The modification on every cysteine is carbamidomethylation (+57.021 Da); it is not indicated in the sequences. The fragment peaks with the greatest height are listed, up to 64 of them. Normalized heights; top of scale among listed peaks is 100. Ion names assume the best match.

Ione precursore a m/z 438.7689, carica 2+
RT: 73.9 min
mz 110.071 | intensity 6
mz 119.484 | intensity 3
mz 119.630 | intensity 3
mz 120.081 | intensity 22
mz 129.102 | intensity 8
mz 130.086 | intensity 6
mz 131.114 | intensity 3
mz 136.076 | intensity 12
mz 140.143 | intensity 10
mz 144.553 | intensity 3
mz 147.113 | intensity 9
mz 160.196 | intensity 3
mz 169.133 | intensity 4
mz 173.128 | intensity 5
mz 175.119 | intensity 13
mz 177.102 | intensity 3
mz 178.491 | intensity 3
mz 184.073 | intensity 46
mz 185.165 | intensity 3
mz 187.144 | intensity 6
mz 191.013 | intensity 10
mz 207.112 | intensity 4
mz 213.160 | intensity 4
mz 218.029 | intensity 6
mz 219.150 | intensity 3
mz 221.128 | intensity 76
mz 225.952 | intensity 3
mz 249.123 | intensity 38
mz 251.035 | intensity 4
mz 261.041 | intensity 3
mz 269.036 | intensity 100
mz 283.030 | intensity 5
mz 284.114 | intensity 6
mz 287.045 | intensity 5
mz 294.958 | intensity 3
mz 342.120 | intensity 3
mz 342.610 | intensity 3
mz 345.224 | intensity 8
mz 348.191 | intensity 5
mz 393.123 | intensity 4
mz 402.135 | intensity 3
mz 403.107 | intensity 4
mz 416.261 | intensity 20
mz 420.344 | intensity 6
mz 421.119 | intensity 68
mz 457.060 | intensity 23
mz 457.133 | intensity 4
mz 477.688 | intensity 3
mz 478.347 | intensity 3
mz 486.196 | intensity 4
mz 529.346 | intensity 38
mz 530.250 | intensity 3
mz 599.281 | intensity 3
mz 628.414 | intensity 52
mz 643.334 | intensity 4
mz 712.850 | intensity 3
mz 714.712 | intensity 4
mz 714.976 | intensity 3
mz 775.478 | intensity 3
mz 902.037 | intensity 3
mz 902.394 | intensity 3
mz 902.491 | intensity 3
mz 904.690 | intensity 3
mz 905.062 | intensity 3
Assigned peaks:
  175.119 y1 +R
  416.261 y3 +IQ
  529.346 y4 +L
  628.414 y5 +V
  775.478 y6 +F
  249.123 b2 +TF
  348.191 b3 +V
  221.128 a2
  120.081 imm(F)
Top hit: TFVLIQR (95%)
Elemental formula: C41H69N11O10
Calculated mass: 875.5229 Da
Error: +0.4 ppm
Matched intensity: 37%
Backbone bonds with an ion: 5 of 6
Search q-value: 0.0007
Protein: PanE, apbA (A0A0F7STJ6)
Neutral mass: 875.523 Da

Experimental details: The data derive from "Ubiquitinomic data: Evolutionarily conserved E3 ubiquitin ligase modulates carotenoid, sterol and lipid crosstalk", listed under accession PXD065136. Taxon: Phaffia rhodozyma. Experimental condition: strain: CBS 6938; genotype: wild type; material: cells; time: 12 h culture; extract: K-ε-GG ubiquitin remnant peptide enrichment. Digested with trypsin. Which instrument and fragmentation? Q Exactive HF-X and HCD.